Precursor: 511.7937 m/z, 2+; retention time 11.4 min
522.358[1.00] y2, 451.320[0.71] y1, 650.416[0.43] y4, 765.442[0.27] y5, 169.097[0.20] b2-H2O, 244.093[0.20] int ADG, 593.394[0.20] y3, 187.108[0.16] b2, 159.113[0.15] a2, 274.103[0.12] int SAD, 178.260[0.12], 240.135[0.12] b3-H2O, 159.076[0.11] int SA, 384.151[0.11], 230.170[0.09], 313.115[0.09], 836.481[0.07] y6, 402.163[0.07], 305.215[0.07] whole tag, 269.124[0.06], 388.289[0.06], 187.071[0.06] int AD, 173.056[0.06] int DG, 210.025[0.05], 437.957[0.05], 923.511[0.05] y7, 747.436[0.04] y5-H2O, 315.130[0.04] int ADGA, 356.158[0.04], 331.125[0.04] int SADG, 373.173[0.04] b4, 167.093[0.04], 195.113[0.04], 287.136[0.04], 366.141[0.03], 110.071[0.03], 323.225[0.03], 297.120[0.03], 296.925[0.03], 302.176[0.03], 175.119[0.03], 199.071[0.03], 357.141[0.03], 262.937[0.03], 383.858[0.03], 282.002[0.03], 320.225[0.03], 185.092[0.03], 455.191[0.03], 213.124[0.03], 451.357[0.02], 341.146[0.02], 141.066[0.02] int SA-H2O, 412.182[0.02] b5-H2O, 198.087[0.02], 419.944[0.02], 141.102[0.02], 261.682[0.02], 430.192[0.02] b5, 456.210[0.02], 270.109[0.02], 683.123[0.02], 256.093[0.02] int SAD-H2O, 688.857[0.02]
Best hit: VSADGAAK[TMTpro] [99%]
PTMs: a TMTpro tag on K8
Error: -0.0 ppm
Matched intensity: 73%
Bond coverage: 7 of 7
From protein: Non-histone chromosomal protein HMG-14 (Hmgn1, P18608)
Protein's organism: Mus musculus

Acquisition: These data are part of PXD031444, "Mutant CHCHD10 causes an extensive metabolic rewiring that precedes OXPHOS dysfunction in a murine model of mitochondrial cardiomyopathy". Origin (species): Mus musculus. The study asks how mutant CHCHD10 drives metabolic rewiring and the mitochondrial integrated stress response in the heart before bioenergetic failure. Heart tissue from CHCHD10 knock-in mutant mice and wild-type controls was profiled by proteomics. Experimental condition: material: heart. enzyme=trypsin. Peptides were fragmented with HCD and the spectra were recorded on Orbitrap Fusion Lumos.